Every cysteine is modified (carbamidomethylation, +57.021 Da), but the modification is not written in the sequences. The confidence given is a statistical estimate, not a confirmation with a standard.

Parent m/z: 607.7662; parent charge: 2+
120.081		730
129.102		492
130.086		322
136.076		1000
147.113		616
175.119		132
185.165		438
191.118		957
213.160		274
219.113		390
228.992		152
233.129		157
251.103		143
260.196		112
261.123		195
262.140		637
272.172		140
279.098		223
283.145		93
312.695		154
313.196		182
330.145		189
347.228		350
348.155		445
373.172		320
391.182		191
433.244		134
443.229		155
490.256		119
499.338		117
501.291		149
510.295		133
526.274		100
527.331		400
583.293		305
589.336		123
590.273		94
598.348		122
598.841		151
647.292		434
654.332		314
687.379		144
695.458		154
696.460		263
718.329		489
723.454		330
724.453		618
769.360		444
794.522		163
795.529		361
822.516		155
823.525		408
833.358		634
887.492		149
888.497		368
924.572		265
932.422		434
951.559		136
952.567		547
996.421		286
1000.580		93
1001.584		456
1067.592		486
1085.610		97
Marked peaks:
175.119 y1 +R
272.172 y2 +P
590.273 y5 +GM[Oxidation]N
647.292 y6 +G
718.329 y7 +A
833.358 y8 +D
996.421 y9 +Y
219.113 b2 +AF
526.274 y5-CH4SO
583.293 y6-CH4SO
654.332 y7-CH4SO
769.360 y8-CH4SO
932.422 y9-CH4SO
191.118 a2
120.081 imm F
136.076 imm Y
Proposed peptide: AFYDAGGM[Oxidation]NPR [high]
Mods: oxidation on M8; Theoretical neutral mass: 1213.5186 Da; Mass error: -0.6 ppm; Matched intensity: 36%; Bonds covered: 7 of 10; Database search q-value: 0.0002; Precursor neutral mass: 1213.518 Da; Residues the ladder does not order: A1-F2, G7-N9

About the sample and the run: The digestion used trypsin. MS instrument: Orbitrap Exploris 480 | fragmentation: HCD.